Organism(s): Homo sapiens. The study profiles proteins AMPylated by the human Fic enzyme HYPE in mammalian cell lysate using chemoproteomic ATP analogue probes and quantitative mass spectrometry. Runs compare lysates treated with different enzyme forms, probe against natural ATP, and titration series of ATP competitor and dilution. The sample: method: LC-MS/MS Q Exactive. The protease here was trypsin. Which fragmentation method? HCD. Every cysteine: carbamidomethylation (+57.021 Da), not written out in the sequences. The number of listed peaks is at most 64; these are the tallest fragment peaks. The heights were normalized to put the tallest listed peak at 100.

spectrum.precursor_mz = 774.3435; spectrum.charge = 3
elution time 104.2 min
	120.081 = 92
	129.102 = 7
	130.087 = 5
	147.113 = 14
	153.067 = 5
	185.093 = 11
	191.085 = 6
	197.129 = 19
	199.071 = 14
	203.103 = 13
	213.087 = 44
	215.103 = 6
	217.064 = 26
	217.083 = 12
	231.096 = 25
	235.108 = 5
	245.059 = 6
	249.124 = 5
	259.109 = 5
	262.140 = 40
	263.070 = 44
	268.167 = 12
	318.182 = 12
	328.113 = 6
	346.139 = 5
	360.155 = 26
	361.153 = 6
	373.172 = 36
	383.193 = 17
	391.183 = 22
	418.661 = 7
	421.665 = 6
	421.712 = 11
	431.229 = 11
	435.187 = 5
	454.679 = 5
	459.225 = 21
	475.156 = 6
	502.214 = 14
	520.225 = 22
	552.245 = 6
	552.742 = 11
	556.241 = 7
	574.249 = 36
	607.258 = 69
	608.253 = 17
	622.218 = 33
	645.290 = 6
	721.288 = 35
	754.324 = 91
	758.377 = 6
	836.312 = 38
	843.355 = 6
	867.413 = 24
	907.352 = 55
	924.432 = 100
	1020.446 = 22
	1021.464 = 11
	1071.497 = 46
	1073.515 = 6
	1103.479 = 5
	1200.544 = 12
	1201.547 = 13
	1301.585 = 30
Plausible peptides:
  M(ox)DPDFVDALTEFGIFSEEDK - near certain, 99%
Calculated monoisotopic mass: 2320.0093 Da; Backbone bonds with an ion: 16 of 19; Protein: Protein adenylyltransferase FICD (FICD, Q9BVA6); Protein positions: 135-154; Precursor neutral mass: 2320.009 Da; Order not fixed by the main ion series: M1-D2, P3-F5
Peaks accounted for:
120.081: immonium F
129.102: y1-H2O
130.087: y1-NH3
147.113: y1
185.093: internal-DP-CO
199.071: b2-CH4SO
203.103: internal-TE-CO
213.087: internal-DP
215.103: internal-VD
217.083: internal-SE
231.096: internal-TE
235.108: internal-FS
245.059: b2-H2O
262.140: y2
263.070: b2
318.182: internal-FGI
328.113: internal-DPD
360.155: internal-PDF
373.172: y3-H2O
391.183: y3
435.187: internal-TEFG
459.225: internal-PDFV
502.214: y4-H2O
520.225: y4
574.249: internal-PDFVD
607.258: y5
622.218: b5
645.290: internal-PDFVDA
721.288: b6
754.324: y6
836.312: b7
843.355: b8-CH4SO
867.413: y7
907.352: b8
924.432: y8
1021.464: y18-NH3(2+)
1071.497: y9
1103.479: b10-H2O
1200.544: y10
1201.547: y10 13C
1301.585: y11